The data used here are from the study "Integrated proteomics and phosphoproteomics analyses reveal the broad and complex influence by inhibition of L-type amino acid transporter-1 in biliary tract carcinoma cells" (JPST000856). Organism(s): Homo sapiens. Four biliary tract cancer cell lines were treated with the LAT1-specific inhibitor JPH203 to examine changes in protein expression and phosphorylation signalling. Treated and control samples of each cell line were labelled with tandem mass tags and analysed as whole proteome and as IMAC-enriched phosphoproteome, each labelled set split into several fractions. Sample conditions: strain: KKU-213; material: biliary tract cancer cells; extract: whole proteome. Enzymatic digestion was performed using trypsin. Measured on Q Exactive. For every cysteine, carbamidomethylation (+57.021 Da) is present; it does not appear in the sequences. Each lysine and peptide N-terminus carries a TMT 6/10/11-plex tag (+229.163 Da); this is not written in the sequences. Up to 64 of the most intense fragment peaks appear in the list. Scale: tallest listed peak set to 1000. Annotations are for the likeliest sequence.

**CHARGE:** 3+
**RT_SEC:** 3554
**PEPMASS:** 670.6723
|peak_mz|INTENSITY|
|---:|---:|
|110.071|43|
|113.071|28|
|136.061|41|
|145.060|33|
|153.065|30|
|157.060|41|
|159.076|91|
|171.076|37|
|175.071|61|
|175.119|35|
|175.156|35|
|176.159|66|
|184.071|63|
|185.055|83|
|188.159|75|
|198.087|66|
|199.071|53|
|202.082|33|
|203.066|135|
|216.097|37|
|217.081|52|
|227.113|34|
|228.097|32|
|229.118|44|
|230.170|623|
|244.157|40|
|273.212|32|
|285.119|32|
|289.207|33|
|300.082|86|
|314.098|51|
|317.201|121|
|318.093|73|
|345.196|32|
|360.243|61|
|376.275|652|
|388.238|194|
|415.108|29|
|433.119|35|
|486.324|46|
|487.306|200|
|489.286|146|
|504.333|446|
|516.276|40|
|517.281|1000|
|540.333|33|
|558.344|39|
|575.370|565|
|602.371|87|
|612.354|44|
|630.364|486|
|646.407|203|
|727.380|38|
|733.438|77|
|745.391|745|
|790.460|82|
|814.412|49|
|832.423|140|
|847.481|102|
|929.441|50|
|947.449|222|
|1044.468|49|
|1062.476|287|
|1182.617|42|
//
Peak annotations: y1 376.275; y2 504.333; y3 575.370; y4 646.407; y5 733.438; y6 790.460; y7 847.481; b1 317.201; b2 388.238; b3 517.281; b4 630.364; b5 745.391; b6 832.423; b7 947.449; b8 1062.476; y2-18 486.324; y2-17 487.306; y2-17^2 244.157; y3-17 558.344; b4-18 612.354; b5-18 727.380; b6-18 814.412; b7-18 929.441; b8-18 1044.468; a1 289.207; a2 360.243; a3 489.286; a4 602.371; int GS 145.060; int TG 159.076; int DS-28 175.071; int GGS-18 184.071; int DS-18 185.055; int TGG-18 198.087; int DT-18 199.071; int GGS 202.082; int DS 203.066; int TGG 216.097; int DT 217.081; int ID 229.118; int DSD-18 300.082; int DSD 318.093; int DSDD 433.119; tag ion 230.170
Likeliest peptide: SAEIDSDDTGGSAAQK
Match confidence: 0.99
Chemical formula: C76[13C]8H138N20[15N]2O34; Calculated mass: 2008.9955 Da; Mass error: -0.2 ppm; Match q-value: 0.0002; Protein's organism: Homo sapiens